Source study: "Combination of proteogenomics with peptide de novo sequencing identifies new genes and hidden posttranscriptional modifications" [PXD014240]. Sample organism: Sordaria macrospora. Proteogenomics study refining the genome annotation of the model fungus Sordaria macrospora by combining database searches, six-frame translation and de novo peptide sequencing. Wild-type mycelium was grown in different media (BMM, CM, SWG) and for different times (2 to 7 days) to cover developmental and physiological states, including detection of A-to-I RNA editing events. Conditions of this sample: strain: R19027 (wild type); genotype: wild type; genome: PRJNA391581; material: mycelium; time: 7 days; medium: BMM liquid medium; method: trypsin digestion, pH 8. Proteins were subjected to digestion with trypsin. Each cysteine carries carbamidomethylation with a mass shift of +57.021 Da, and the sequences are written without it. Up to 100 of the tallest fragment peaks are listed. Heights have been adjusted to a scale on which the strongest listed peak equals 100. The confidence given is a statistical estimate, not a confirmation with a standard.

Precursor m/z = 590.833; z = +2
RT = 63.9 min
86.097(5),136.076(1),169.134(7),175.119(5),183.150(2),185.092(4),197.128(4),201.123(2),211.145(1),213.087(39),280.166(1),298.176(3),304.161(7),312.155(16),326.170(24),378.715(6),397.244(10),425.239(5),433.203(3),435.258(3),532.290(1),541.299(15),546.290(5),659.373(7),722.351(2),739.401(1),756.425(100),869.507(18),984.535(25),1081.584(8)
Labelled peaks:
175.12  y1
304.16  y2
433.20  y3
546.29  y4
659.37  y5
756.43  y6
378.72  y6 2+
869.51  y7
435.26  y7 2+
984.54  y8
1081.58  y9
541.30  y9 2+
197.13  b2
312.16  b3
425.24  b4
739.40  y6-NH3
532.29  y9-H2O 2+
169.13  a2
397.24  a4
183.15  internal LP-CO
185.09  internal PD-CO
211.15  internal LP
213.09  internal PD
326.17  internal PDL
86.10  Imm-L/I
Possible sequences:
1. VPDLPLLEER: 0.99
Modifications: none; Calculated monoisotopic mass: 1179.6499 Da; Share of listed intensity explained: 97%; Backbone bonds with an ion: 9 of 9; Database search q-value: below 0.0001; Protein: FAD-binding domain-containing protein (SMACR_02762, A0A8S8ZFP4); Protein's organism: Sordaria macrospora; Precursor neutral mass: 1179.651 Da